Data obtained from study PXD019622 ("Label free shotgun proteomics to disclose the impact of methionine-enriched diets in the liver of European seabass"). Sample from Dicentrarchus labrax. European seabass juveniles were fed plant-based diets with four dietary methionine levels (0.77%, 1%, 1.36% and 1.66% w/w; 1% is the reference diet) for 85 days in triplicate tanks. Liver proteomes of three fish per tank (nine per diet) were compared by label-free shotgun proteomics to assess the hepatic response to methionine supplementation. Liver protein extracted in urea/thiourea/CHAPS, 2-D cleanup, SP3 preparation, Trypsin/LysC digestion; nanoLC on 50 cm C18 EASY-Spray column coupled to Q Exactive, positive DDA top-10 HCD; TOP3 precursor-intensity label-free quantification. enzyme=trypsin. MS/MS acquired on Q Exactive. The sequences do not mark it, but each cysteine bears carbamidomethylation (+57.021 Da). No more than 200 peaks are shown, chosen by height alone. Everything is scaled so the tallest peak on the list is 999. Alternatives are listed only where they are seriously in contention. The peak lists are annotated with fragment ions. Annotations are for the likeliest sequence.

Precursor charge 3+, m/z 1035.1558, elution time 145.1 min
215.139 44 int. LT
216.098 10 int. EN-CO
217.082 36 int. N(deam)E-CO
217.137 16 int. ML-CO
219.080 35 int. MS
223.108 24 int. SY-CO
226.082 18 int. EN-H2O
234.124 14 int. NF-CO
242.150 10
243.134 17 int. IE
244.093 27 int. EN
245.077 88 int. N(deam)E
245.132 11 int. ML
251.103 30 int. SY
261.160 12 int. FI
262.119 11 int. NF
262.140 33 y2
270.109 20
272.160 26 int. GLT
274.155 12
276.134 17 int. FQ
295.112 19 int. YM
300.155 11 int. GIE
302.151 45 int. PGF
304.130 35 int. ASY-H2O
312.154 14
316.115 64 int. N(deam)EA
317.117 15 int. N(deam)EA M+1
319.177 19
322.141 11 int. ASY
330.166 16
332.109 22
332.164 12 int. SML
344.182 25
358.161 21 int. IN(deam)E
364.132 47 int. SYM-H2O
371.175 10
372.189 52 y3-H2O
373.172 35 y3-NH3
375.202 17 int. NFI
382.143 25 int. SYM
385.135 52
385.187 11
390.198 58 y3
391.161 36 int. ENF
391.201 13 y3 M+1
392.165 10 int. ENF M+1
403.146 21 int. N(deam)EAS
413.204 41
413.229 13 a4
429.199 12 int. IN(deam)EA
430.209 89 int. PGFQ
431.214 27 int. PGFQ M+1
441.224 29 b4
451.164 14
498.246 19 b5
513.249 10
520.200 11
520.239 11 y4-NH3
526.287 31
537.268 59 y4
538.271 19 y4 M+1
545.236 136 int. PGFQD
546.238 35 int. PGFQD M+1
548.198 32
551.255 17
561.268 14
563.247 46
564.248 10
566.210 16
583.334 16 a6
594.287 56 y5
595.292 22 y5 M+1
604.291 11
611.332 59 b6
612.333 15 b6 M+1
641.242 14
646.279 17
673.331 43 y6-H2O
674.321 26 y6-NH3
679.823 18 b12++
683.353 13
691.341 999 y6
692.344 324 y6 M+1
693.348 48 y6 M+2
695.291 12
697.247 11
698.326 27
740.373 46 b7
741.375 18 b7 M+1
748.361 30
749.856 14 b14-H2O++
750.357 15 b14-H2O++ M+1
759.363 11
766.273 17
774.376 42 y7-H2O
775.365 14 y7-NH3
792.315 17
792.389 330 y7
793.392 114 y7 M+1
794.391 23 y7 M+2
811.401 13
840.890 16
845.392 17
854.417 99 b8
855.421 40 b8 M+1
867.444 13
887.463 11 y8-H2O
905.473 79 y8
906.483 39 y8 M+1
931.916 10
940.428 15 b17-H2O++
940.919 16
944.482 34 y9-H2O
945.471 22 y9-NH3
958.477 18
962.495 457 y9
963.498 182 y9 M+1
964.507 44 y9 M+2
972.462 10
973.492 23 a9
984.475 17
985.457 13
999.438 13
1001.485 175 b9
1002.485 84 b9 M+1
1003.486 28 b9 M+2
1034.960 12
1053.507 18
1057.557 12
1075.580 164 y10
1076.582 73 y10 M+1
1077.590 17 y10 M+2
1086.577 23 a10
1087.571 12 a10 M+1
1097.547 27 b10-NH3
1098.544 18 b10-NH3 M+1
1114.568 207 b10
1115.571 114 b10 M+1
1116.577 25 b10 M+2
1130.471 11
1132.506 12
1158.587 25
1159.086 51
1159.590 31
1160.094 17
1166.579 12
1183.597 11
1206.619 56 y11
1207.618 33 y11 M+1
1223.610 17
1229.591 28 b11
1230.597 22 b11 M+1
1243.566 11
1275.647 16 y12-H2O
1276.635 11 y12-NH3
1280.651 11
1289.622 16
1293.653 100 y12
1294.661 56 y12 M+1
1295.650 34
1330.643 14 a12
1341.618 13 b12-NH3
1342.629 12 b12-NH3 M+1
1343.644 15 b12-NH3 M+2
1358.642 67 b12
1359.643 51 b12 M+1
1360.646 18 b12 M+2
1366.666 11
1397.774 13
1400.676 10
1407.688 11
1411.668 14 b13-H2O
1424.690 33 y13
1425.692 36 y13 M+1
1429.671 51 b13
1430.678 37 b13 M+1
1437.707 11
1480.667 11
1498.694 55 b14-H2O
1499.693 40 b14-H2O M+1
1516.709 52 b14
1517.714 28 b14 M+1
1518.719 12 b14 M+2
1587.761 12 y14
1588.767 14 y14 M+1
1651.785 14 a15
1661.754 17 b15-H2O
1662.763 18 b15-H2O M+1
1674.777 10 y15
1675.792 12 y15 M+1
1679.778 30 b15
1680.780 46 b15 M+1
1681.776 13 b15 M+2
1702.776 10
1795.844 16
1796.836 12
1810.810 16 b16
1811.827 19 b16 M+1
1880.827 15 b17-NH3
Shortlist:
1. GVFHGIENFIN(deam)EASYMSMLGLTPGFQDK (very strong, 99%)
Precursor error: -0.4 ppm
Share of listed intensity explained: 85%
Cleavages seen: 23 of 27
Precursor neutral mass: 3102.446 Da